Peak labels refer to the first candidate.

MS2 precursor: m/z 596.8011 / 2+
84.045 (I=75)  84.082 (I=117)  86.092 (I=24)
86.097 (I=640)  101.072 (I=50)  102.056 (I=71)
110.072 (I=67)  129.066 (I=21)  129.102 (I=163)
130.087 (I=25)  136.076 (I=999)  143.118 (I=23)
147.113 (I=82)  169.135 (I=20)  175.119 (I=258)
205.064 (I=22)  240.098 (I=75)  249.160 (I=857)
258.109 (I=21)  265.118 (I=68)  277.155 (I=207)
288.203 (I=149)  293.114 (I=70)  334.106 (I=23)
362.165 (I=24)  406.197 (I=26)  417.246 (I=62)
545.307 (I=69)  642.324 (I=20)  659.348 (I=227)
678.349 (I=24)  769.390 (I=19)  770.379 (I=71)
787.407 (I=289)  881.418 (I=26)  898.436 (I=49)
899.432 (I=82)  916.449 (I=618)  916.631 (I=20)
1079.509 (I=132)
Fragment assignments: 84.045 [immonium E-H2O], 86.097 [immonium L/I], 101.072 [immonium Q], 102.056 [immonium E], 136.076 [immonium Y], 175.119 [y1], 240.098 [internal EQ-H2O], 249.160 [a2], 258.109 [internal EQ], 265.118 [internal YE-CO], 277.155 [b2], 288.203 [y2], 293.114 [internal YE], 406.197 [b3], 417.246 [y3], 545.307 [y4], 642.324 [y5-NH3], 659.348 [y5], 769.390 [y6-H2O], 770.379 [y6-NH3], 787.407 [y6], 898.436 [y7-H2O], 916.449 [y7], 1079.509 [y8]
Rank 1: LYEQNQELR
Confidence: likely
Also possible: IYEQNQELR, long shot
Observed mass: 1191.588 Da

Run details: The sample comes from Paracoccus denitrificans PD1222. For digestion, trypsin was used. Spectrometer: Q Exactive.